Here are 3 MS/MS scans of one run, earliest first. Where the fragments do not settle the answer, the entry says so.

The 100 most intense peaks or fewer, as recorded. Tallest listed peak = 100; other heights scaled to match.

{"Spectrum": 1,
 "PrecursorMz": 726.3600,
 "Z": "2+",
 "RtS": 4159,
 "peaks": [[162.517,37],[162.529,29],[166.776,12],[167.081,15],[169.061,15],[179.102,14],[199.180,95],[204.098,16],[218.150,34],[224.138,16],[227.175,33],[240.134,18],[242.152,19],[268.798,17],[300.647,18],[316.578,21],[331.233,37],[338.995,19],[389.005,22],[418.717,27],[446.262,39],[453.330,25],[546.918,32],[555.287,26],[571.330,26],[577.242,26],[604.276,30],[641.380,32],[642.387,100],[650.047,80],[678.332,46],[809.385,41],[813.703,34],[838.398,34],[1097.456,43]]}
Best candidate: LLQNSSS(+79.97)PVDLAK
How sure: tentative
Next best: LLQNS(+79.97)SSPVDLAK (doubtful); LLQNSS(+79.97)SPVDLAK (doubtful)
Neutral mass: 1450.705 Da
Interpreted peaks for the leading candidate: a2+ = 199.180, y2+ = 218.150, b2+ = 227.175, y3+ = 331.233, y4+ = 446.262, y11-H2O++ = 604.276, y6+ = 642.387, y7+ = 809.385

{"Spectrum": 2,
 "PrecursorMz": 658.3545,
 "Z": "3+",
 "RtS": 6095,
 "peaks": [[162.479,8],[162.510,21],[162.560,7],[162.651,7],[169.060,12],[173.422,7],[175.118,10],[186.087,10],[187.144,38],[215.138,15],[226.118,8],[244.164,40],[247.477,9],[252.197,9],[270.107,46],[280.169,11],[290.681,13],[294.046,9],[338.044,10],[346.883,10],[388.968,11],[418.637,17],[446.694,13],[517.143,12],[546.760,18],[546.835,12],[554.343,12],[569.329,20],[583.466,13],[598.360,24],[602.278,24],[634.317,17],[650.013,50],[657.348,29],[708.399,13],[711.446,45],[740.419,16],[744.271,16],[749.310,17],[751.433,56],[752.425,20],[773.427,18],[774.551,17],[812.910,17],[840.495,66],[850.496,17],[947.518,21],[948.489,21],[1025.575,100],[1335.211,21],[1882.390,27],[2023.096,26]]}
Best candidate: RINITLEGQVIS(+79.97)PVEPK
How sure: fairly confident
Theoretical neutral mass: 1972.0394 Da | Error: +1.1 ppm | Neutral mass: 1972.042 Da
Interpreted peaks: y2+ = 244.164, b5-H2O++ = 290.681, y5+ = 569.329, b5+ = 598.360, b6+ = 711.446, y7-H3PO4+ = 751.433, b7+ = 840.495, y8-H3PO4+ = 850.496, y8+ = 948.489, b9+ = 1025.575

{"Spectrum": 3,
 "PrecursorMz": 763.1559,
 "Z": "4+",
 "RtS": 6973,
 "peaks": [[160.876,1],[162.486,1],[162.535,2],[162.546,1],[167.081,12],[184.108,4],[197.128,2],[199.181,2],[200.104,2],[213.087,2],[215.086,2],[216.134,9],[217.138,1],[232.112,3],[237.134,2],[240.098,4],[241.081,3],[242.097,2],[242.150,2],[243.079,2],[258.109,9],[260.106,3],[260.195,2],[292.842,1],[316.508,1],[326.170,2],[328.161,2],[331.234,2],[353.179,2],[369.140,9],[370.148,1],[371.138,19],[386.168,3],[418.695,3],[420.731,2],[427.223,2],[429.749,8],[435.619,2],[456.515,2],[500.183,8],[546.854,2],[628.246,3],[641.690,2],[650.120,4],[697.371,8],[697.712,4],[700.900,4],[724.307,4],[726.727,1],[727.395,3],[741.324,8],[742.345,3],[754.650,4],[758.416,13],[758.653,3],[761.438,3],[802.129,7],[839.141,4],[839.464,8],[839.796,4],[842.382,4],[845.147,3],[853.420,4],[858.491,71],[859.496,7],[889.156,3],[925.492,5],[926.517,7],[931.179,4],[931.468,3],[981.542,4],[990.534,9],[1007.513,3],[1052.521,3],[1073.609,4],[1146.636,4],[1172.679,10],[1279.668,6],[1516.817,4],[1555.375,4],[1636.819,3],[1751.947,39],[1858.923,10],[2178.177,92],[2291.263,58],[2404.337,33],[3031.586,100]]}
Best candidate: ELQEQLMAQQVHVDLDVSKPDLTTALK
How sure: fairly confident
Next best: EQLEQLMAQQVHVDLDVSKPDLTTALK (doubtful)
Theoretical neutral mass: 3048.5802 Da | Error: +4.7 ppm | Protein: Glial fibrillary acidic protein (LOC113046040, A0A6P6JTW5) | Neutral mass: 3048.594 Da
Interpreted peaks for the leading candidate: int AQ = 200.104, int PD = 213.087, int SK = 216.134, int SK iso1 = 217.138, int VH = 237.134, int QE-H2O = 240.098, int LQ = 242.150, int QE = 258.109, y2+ = 260.195, int PDL = 326.170, int AQQ = 328.161, y3+ = 331.234, b3-H2O+ = 353.179, int QEQ = 386.168, y8++ = 429.749, y13++ = 700.900, y20+++ = 726.727, y14++ = 758.416, parent-H2O++++ = 758.653, y7+ = 761.438, y8+ = 858.491, y8+ iso1 = 859.496, y10+ = 1073.609, y11+ = 1172.679, y16+ = 1751.947, y20+ = 2178.177

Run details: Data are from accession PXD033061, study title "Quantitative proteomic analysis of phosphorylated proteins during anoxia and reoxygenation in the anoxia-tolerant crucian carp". The biological source of the sample is Carassius carassius. Sample details: material: brain; extract: phosphopeptides (TiO2 enrichment). Protease: trypsin. Instrument used: Q Exactive.